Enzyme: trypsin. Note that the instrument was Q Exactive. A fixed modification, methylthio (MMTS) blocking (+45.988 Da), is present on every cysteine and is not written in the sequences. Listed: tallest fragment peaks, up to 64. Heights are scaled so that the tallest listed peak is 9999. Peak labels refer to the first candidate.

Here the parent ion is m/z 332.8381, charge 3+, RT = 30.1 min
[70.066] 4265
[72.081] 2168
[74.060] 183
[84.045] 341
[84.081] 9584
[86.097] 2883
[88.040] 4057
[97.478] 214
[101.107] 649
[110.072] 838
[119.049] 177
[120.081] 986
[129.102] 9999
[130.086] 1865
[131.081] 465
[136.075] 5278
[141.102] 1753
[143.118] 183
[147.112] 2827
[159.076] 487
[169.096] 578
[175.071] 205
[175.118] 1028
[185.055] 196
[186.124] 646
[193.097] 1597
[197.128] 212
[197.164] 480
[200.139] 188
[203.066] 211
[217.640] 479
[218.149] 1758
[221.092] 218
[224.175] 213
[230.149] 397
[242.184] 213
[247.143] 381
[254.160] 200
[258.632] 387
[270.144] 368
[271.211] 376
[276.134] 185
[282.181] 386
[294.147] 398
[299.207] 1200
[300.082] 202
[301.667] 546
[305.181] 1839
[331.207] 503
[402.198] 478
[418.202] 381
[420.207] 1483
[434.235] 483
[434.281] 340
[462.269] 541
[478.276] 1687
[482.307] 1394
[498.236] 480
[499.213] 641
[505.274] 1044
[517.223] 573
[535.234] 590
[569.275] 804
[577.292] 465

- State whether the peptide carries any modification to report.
  No reportable modification.

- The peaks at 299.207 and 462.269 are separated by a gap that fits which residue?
  The gap comes to 163.062. The residue that fits is tyrosine (Y), residue mass 163.063.

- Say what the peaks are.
  - y1 +K, 147.112
- y1^2, 74.060
- y2 +A, 218.149
- y3 +S, 305.181
- y4 +D, 420.207
- y5 +D, 535.234
- b2 +KI, 242.184
- b3 +G, 299.207
- b4 +Y, 462.269
- b5 +D, 577.292
- y1-18, 129.102
- y1-17, 130.086
- y2-18, 200.139
- y4-18, 402.198
- y5-18, 517.223
- b2-18, 224.175
- b3-17, 282.181
- b3-18^2, 141.102
- a1, 101.107
- a3, 271.211
- Imm-K-17, 84.081
- Imm-L/I, 86.097
- Imm-D, 88.040
- Imm-Y, 136.075

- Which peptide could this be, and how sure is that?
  {"KIGYDDSAK": "secure, 99%"}